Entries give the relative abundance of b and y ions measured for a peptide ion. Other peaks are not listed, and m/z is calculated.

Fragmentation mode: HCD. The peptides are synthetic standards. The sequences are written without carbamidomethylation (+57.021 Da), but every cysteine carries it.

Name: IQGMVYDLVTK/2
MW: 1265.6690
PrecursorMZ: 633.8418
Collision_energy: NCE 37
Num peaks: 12
147.113 34 y1
242.150 65 b2
248.160 100 y2
299.171 75 b3
347.229 50 y3
460.313 54 y4
575.340 52 y5
738.403 79 y6
837.472 42 y7
968.512 7 y8
1025.534 66 y9
1153.592 5 y10

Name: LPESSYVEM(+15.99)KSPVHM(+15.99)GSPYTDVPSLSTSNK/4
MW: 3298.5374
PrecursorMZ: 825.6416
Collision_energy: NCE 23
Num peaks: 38
147.113 1 y1
211.144 1 b2
340.187 1 b3
348.188 1 y3
417.222 71 y8 2+
427.219 1 b4
449.235 2 y4
466.756 3 y9 2+
514.251 1 b5
536.267 6 y5
574.793 1 y11 2+
631.290 2 b17 3+
634.297 1 b11 2+
649.352 4 y6
677.314 1 b6
704.851 2 y13 2+
717.996 4 b19 3+
732.358 1 b13 2+
736.384 7 y7
751.678 4 b20 3+
790.021 57 b21 3+
800.887 2 b14 2+
823.043 18 b22 3+
833.436 100 y8
850.396 1 y16 2+
874.405 1 b15 2+
932.505 3 y9
946.432 6 b17 2+
1030.474 2 y28 3+
1047.532 4 y10
1052.460 1 b9
1062.825 2 y29 3+
1076.490 4 b19 2+
1127.014 2 b20 2+
1148.579 3 y11
1184.527 27 b21 2+
1234.061 18 b22 2+
1408.695 1 y13

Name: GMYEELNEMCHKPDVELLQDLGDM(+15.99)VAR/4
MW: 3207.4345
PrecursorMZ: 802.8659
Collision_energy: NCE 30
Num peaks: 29
175.119 10 y1
189.069 8 b2
246.156 10 y2
246.634 1 y4 2+
304.147 1 y5 2+
332.658 4 y6 2+
345.224 8 y3
352.133 7 b3
389.200 9 y7 2+
446.713 1 y8 2+
481.175 5 b4
492.260 13 y4
510.743 2 y9 2+
607.287 14 y5
610.218 4 b5
664.308 100 y6
723.302 3 b6
777.392 20 y7
867.850 1 b14 2+
892.419 36 y8
917.384 2 b15 2+
966.387 2 b8
981.905 11 b16 2+
1020.478 12 y9
1038.447 19 b17 2+
1094.989 10 b18 2+
1159.019 2 b19 2+
1216.532 18 b20 2+
1522.612 1 b12

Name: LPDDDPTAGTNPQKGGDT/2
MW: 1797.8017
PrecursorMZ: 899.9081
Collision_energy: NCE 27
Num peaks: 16
211.144 4 b2
326.171 3 b3
441.198 19 b4
556.225 100 b5
622.299 6 y13 2+
702.342 4 y7
754.325 6 b7
825.362 22 b8
840.379 26 b17 2+
843.366 81 y17 2+
882.384 26 b9
917.432 10 y9
974.454 26 y10
1045.491 15 y11
1243.591 80 y13
1358.618 10 y14

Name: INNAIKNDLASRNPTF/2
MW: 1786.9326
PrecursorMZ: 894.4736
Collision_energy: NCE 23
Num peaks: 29
342.177 9 b3
364.187 32 y3
413.214 74 b4
478.230 19 y4
526.298 42 b5
631.828 10 y11 2+
634.331 21 y5
655.862 12 b12 2+
688.370 10 y12 2+
712.884 68 b13 2+
721.363 34 y6
723.889 18 y13 2+
761.410 22 b14 2+
768.436 15 b7
780.910 44 y14 2+
792.400 25 y7
811.934 100 b15 2+
837.932 26 y15 2+
883.463 32 b8
905.484 47 y8
996.547 11 b9
1020.511 16 y9
1067.584 17 b10
1134.554 64 y10
1154.616 11 b11
1262.649 56 y11
1310.718 12 b12
1375.733 16 y12
1424.760 16 b13